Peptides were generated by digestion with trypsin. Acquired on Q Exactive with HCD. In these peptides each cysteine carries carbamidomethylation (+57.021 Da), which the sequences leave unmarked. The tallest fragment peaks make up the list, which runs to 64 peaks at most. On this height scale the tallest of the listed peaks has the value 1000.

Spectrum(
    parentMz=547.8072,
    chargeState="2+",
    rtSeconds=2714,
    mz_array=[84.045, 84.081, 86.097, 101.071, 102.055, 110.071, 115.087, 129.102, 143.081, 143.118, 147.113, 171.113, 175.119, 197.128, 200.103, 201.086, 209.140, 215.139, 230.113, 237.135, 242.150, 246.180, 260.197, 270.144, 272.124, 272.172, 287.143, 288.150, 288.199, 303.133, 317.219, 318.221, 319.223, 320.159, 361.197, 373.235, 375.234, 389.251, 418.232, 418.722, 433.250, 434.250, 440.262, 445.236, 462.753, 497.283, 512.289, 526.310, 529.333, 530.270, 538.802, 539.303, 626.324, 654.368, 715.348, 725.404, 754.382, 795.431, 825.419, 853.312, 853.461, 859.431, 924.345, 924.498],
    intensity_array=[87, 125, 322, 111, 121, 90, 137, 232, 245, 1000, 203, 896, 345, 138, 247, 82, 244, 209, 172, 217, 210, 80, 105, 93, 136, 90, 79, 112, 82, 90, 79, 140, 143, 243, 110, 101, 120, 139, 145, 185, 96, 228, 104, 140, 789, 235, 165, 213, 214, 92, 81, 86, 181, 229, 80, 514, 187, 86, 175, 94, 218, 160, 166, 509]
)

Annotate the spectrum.
y1 +R 175.119 | y2 +L 288.199 | y3 +T 389.251 | y4 +H 526.310 | y5 +Q 654.368 | y6 +A 725.404 | y7 +Q 853.461 | y8 +A 924.498 | y8 2+ 462.753 | y9 2+ +V 512.289 | b2 +AV 171.113 | b3 +A 242.150 | y7-H2O 2+ 418.232 | y7-NH3 2+ 418.722 | a2 143.118 | p-H2O 2+ 538.802 | TL-H2O internal 197.128 | AQ internal 200.103 | TL internal 215.139 | imm(Q-NH3) 84.045 | imm(L/I) 86.097 | imm(Q) 101.071 | imm(H) 110.071 | p-H2O 2+ 13C 539.303

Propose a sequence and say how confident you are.
1) AVAQAQHTLR: secure, 99%

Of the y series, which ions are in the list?
y1, y2, y3, y4, y5, y6, y7, y8 and y9.